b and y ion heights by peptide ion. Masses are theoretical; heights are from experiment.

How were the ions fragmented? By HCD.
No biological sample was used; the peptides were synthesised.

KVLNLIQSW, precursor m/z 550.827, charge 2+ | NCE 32
205.097 960 y1
292.129 1000 y2
341.255 60 b3
420.188 70 y3
455.298 80 b4
568.382 440 b5
681.466 410 b6
809.524 260 b7
896.556 200 b8

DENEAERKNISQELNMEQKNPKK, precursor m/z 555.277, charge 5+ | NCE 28
147.113 280 y1
245.077 430 b2
371.732 90 y6 2+
372.261 130 y3
410.561 60 y10 3+
436.253 80 y7 2+
472.223 40 b12 3+
486.303 110 y4
488.162 40 b4
501.774 280 y8 2+
515.238 80 b13 3+
525.272 40 y13 3+
558.795 1000 y9 2+
614.398 90 y5
615.337 460 y10 2+
679.858 340 y11 2+
707.831 70 b12 2+
742.457 70 y6
743.888 140 y12 2+
762.406 250 y19 3+
772.353 350 b13 2+
787.404 210 y13 2+
871.500 80 y7
885.916 90 b15 2+

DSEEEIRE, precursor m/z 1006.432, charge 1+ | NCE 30
304.162 40 y2
332.109 50 b3
417.246 420 y3
461.151 150 b4
546.288 190 y4
590.194 250 b5
675.331 270 y5
703.278 50 b6
859.379 160 b7
891.405 1000 y7

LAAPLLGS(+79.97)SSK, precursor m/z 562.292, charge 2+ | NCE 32
147.113 50 y1
185.128 1000 b2
234.145 100 y2
256.166 200 b3
353.218 40 b4
434.712 400 y8 2+
466.302 30 b5
470.231 90 y9 2+
488.175 20 y4
545.197 250 y5
658.281 310 y6
771.365 130 y7
868.418 550 y8
939.455 160 y9
1010.492 110 y10

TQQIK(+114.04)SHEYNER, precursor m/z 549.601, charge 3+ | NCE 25
175.119 10 y1
230.114 360 b2
358.172 70 b3
418.204 10 y3
424.188 20 y6 2+
467.704 60 y7 2+
471.256 20 b4
581.268 30 y4
588.773 250 y8 2+
645.315 400 y9 2+
672.321 10 b10 2+
709.345 1000 y10 2+
773.374 30 y11 2+
847.369 20 y6
934.401 30 y7
1176.539 10 y8

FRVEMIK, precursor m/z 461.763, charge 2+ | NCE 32
147.113 470 y1
260.197 100 y2
266.648 50 b4 2+
304.177 30 b2
332.168 20 b5 2+
391.237 40 y3
403.245 10 b3
532.288 570 b4
619.348 40 y5
663.328 1000 b5
776.412 390 b6